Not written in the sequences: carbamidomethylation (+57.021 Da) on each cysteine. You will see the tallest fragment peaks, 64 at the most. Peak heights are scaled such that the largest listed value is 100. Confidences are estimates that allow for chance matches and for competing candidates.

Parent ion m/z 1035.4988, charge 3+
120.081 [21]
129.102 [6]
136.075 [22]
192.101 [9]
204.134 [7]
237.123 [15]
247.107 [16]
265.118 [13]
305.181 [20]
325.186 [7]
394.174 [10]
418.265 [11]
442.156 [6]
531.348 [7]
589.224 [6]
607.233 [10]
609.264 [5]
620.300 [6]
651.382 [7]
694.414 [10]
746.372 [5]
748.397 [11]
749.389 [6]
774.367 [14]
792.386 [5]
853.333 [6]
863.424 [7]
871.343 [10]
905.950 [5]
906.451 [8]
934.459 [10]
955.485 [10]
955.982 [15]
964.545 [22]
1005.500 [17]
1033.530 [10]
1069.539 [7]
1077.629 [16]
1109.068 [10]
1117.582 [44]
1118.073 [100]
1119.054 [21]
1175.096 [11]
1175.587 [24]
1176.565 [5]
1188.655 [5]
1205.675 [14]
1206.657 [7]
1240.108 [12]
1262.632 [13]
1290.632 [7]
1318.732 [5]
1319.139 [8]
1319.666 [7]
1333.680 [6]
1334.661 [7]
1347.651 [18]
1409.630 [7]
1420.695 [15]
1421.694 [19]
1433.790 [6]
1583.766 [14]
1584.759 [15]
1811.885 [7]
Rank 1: YTFGGTEDPAGVVNIYSAGSLAADKNNSSAK
Confidence in the match: 99%
Mods: none
Formula: C134H206N36O49
Calculated monoisotopic mass: 3103.4734 Da
Precursor error: +0.4 ppm
Cleavages seen: 16 of 30
Precursor neutral mass: 3103.475 Da
Residues whose order the peaks leave open: Y1-T2, F3-E7, P9-A10, G11-V12, N14-I15, G19-L21, N26-S28, S29-K31
Peak annotations: 305.181 y(3); 620.300 y(6); 748.397 y(7); 863.424 y(8); 934.459 y(9); 1005.500 y(10); 1262.632 y(13); 1333.680 y(14); 1420.695 y(15); 1583.766 y(16); 792.386 y(16)++; 905.950 y(18)++; 955.485 y(19)++; 1033.530 y(21)++; 1117.582 y(23)++; 1175.096 y(24)++; 265.118 b(2); 871.343 b(8); 129.102 y(1)-H2O; 1109.068 y(23)-NH3++; 247.107 b(2)-H2O; 394.174 b(3)-H2O; 609.264 b(6)-H2O; 853.333 b(8)-H2O; 237.123 a(2); 325.186 int(PAGV); 120.081 imm. F; 136.075 imm. Y; 906.451 y(18)++ isotope; 955.982 y(19)++ isotope; 1421.694 y(15) isotope; 1584.759 y(16) isotope

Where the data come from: Proteolysis: trypsin. Fragmented by HCD.